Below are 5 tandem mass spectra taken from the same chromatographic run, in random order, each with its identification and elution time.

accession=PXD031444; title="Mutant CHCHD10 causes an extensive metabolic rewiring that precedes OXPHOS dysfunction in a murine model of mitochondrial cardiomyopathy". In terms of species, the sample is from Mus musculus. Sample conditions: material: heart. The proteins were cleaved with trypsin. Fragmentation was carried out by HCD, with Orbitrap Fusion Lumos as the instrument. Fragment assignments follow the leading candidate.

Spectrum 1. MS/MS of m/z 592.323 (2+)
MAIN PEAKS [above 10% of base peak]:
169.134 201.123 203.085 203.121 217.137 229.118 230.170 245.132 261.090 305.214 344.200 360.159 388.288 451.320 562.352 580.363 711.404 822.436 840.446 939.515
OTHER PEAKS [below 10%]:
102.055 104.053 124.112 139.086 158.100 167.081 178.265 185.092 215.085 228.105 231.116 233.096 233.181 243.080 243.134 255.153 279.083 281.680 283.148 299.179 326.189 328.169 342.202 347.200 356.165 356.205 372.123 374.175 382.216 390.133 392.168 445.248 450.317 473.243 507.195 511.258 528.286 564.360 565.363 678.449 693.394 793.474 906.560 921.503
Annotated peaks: 451.320 = y1 +K[TMTpro] | 580.363 = y2 +E | 711.404 = y3 +M | 840.446 = y4 +E | 939.515 = y5 +V | 245.132 = b2 +LM | 344.200 = b3 +V | 473.243 = b4 +E | 562.352 = y2-H2O | 693.394 = y3-H2O | 822.436 = y4-H2O | 921.503 = y5-H2O | 326.189 = b3-H2O | 217.137 = a2 | 445.248 = a4 | 201.123 = int. VE-CO | 203.121 = int. MV-CO | 229.118 = int. VE | 231.116 = int. MV | 233.096 = int. EM-CO | 243.080 = int. EM-H2O | 261.090 = int. EM | 360.159 = int. MVE | 372.123 = int. EME-H2O | 390.133 = int. EME | 102.055 = E immonium | 104.053 = M immonium | 305.214 = cleaved tag
ID: LMVEMEK[TMTpro] - near certain
tR = 43.6 min

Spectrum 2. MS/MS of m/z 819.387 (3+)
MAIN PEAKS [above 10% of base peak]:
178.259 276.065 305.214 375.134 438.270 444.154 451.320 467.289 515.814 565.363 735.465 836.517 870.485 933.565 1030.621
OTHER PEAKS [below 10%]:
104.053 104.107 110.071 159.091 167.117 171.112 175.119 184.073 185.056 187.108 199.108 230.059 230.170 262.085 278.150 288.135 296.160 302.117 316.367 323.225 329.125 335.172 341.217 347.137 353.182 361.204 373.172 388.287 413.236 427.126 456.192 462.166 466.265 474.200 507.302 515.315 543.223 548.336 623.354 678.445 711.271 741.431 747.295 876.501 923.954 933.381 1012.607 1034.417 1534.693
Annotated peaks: 451.320 = y1 +K[TMTpro] | 565.363 = y2 +N | 678.445 = y3 +I | 735.465 = y4 +G | 836.517 = y5 +T | 933.565 = y6 +P | 467.289 = y6^2 | 1030.621 = y7 +P | 515.814 = y7^2 | 276.065 = b2 +C[Carbamidomethyl]D | 375.134 = b3 +V | 462.166 = b4 +S | 747.295 = b7 +VGE | 933.381 = b8 +W | 1034.417 = b9 +T | 548.336 = y2-NH3 | 1012.607 = y7-H2O | 507.302 = y7-NH3^2 | 444.154 = b4-H2O | 543.223 = b5-H2O | 347.137 = a3 | 171.112 = int. GI | 187.108 = int. VS | 199.108 = int. TP | 262.085 = int. C[Carbamidomethyl]T | 278.150 = int. TPP-H2O | 288.135 = int. WT | 296.160 = int. TPP | 353.182 = int. PPTG | 373.172 = int. SVGE | 456.192 = int. C[Carbamidomethyl]TPP | 466.265 = int. PPTGI | 474.200 = int. GEWT | 104.053 = M immonium | 159.091 = W immonium | 305.214 = cleaved tag
ID: C[Carbamidomethyl]DVSVGEWTMC[Carbamidomethyl]TPPTGINK[TMTpro] - very likely
tR = 70.8 min

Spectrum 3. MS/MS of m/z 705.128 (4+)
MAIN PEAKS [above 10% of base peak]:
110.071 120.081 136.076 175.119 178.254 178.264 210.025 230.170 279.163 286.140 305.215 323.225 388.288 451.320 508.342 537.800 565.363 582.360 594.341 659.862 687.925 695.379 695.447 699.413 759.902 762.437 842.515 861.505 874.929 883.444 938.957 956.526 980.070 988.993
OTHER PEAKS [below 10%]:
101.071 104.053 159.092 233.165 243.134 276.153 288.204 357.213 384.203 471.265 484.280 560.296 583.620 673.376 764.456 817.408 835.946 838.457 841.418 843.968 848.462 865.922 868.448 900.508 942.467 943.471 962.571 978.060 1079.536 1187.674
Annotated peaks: 451.320 = y1 +K[TMTpro] | 582.360 = y2 +M | 695.447 = y3 +L | 842.515 = y4 +F | 384.203 = b3 +FVH | 537.800 = b6^2 +EK[TMTpro]E | 1187.674 = b7 +I | 594.341 = b7^2 | 659.862 = b8^2 +M | 695.379 = b9^2 +A | 759.902 = b10^2 +E | 817.408 = b11^2 +D | 874.929 = b12^2 +D | 583.620 = b12^3 | 938.957 = b13^2 +Q | 865.922 = b12-H2O^2 | 243.134 = int. EI | 699.413 = int. HEK[TMTpro] | 101.071 = Q immonium | 104.053 = M immonium | 110.071 = H immonium | 120.081 = F immonium | 305.215 = cleaved tag
ID: FVHEK[TMTpro]EIMAEDDQVFLMK[TMTpro] - near certain
tR = 68.4 min

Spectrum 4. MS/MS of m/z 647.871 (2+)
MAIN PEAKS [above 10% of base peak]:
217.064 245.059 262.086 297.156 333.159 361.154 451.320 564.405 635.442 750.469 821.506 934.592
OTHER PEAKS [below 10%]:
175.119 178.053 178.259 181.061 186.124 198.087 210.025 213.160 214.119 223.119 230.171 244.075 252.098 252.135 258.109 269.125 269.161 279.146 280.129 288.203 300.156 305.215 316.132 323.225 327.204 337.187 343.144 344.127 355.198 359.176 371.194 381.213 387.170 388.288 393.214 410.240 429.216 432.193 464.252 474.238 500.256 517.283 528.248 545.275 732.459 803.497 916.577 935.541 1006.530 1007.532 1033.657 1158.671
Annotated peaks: 451.320 = y1 +K[TMTpro] | 564.405 = y2 +L | 635.442 = y3 +A | 750.469 = y4 +D | 821.506 = y5 +A | 934.592 = y6 +L | 1033.657 = y7 +V | 262.086 = b2 +M[Oxidation]N | 361.154 = b3 +V | 474.238 = b4 +L | 545.275 = b5 +A | 732.459 = y4-H2O | 803.497 = y5-H2O | 916.577 = y6-H2O | 198.087 = b2-CH4SO | 244.075 = b2-H2O | 245.059 = b2-NH3 | 297.156 = b3-CH4SO | 343.144 = b3-H2O | 344.127 = b3-NH3 | 410.240 = b4-CH4SO | 528.248 = b5-NH3 | 333.159 = a3 | 517.283 = a5 | 186.124 = int. NV-CO | 213.160 = int. VL | 214.119 = int. NV | 258.109 = int. ADA | 300.156 = int. LAD | 327.204 = int. NVL | 371.194 = int. LADA | 305.215 = cleaved tag
ID: M[Oxidation]NVLADALK[TMTpro] - near certain
tR = 53.4 min

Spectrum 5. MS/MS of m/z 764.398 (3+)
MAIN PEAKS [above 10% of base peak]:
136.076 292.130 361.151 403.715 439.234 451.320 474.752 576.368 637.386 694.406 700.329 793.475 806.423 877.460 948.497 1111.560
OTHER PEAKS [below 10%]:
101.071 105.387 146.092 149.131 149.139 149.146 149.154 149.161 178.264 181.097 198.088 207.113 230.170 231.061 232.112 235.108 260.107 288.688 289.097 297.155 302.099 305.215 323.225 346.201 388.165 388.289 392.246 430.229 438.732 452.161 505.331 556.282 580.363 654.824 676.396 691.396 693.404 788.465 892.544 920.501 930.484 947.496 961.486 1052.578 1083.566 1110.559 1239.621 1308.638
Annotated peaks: 451.320 = y1 +K[TMTpro] | 580.363 = y2 +E | 637.386 = y3 +G | 694.406 = y4 +G | 793.475 = y5 +V | 892.544 = y6 +V | 1052.578 = y7 +C[Carbamidomethyl] | 392.246 = b1 +[TMTpro]-S | 505.331 = b2 +L | 576.368 = b3 +A | 691.396 = b4 +D | 806.423 = b5 +D | 877.460 = b6 +A | 948.497 = b7 +A | 1111.560 = b8 +Y | 1239.621 = b9 +Q | 676.396 = y4-H2O | 930.484 = b7-H2O | 920.501 = a7 | 1083.566 = a8 | 207.113 = int. AY-CO | 231.061 = int. DD | 232.112 = int. C[Carbamidomethyl]V-CO | 235.108 = int. AY | 260.107 = int. C[Carbamidomethyl]V | 289.097 = int. QC[Carbamidomethyl] | 292.130 = int. YQ | 302.099 = int. ADD | 388.165 = int. QC[Carbamidomethyl]V | 452.161 = int. YQC[Carbamidomethyl] | 101.071 = Q immonium | 136.076 = Y immonium | 305.215 = cleaved tag
ID: [TMTpro]-SLADDAAYQC[Carbamidomethyl]VVGGEK[TMTpro] - near certain
tR = 58.9 min